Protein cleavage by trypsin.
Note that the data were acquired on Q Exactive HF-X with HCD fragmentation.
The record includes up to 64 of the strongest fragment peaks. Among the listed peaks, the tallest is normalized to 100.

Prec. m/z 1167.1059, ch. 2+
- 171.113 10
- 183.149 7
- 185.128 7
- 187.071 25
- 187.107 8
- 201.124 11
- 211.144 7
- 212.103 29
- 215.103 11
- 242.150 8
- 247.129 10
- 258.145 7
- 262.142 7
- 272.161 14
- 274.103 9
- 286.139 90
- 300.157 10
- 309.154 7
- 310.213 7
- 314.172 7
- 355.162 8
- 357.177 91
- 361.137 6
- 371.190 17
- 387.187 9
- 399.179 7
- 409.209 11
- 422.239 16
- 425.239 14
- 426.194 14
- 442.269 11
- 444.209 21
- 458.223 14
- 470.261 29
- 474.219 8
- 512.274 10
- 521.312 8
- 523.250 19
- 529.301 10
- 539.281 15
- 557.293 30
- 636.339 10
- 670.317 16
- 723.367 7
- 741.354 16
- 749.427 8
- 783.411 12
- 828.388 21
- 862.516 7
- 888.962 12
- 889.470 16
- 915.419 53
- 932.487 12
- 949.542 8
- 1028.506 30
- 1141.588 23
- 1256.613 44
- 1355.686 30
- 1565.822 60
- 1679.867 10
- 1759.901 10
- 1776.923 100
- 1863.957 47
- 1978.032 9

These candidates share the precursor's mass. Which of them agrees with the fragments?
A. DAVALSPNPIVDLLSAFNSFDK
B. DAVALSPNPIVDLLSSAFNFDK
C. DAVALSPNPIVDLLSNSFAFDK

Answer: B
b and y ions matched: 20 for A, 23 for B and 20 for C.

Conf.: 99%
Explained peaks:
- 171.113: int(AV)
- 183.149: int(PI-28)
- 185.128: int(AL)
- 187.071: b2
- 187.107: int(VD-28)
- 201.124: int(LS)
- 211.144: int(PI)
- 212.103: int(PN)
- 215.103: int(VD)
- 242.150: int(AVA)
- 258.145: a3
- 262.142: y2
- 272.161: int(ALS)
- 286.139: b3
- 309.154: int(PNP)
- 310.213: int(PIV)
- 357.177: b4
- 409.209: y3
- 422.239: int(PNPI)
- 425.239: int(PIVD)
- 442.269: a5
- 470.261: b5
- 521.312: int(PNPIV)
- 523.250: y4
- 529.301: a6
- 539.281: b6-18
- 557.293: b6
- 636.339: b7-18
- 670.317: y5
- 741.354: y6
- 783.411: y14^2
- 828.388: y7
- 888.962: y16^2
- 889.470: y16^2+i
- 915.419: y8
- 932.487: y17^2
- 1028.506: y9
- 1141.588: y10
- 1256.613: y11
- 1355.686: y12
- 1565.822: y14
- 1679.867: y15
- 1759.901: y16-17
- 1776.923: y16
- 1863.957: y17